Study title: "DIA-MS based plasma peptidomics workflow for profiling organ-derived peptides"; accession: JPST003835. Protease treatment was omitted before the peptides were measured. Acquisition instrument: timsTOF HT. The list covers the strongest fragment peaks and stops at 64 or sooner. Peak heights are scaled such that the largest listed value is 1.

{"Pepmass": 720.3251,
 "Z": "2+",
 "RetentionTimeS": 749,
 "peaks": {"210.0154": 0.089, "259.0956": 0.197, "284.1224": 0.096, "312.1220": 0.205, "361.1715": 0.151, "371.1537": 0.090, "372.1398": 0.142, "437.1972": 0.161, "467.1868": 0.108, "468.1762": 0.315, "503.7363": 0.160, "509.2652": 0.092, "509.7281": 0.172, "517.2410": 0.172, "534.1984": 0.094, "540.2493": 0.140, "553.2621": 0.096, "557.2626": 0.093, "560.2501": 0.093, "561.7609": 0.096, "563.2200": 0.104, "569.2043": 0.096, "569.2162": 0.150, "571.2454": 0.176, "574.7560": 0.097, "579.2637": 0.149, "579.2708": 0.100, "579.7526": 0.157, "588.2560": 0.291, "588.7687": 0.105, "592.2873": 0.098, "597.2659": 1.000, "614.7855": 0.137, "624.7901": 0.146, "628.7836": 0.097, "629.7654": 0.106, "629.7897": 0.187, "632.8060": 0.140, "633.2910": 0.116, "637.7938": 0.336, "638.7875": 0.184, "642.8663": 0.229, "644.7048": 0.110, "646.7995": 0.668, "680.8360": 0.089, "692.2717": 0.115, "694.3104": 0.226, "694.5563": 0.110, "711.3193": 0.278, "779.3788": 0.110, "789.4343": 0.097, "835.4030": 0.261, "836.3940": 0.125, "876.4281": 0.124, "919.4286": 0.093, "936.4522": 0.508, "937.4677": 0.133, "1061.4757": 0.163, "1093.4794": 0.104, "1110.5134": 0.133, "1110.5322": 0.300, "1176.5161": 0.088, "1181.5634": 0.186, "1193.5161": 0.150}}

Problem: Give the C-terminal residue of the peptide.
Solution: It is glutamate (E).

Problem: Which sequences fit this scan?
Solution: EEASSTGRNFNVE
Confidence: 0.99

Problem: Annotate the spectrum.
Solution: 597.2659 is b(11)²⁺, 646.7995 is b(12)²⁺, 936.4522 is y(8), 637.7938 is b(12)-H2O²⁺, 588.2560 is b(11)-H2O²⁺, 711.3193 is parent-H2O²⁺, 835.4030 is y(7), 312.1220 is b(3)-H2O, 259.0956 is b(2), 1181.5634 is y(11), 1061.4757 is b(10)-H2O, 503.7363 is y(9)-NH3²⁺, 361.1715 is y(3), 1193.5161 is b(11), 540.2493 is b(10)²⁺, 1110.5134 is y(10), 1093.4794 is y(10)-NH3, 919.4286 is y(8)-NH3

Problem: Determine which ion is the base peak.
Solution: mz=597.2659; ion=b(11)²⁺; description=the first 11 residues (EEASSTGRNFN), charge 2+

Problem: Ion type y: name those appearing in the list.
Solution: y3, y7, y8, y10 and y11.

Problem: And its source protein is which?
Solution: Major urinary protein 11 (Mup11, P04938), residues 20 to 32; number of other genes with the same peptide: 13.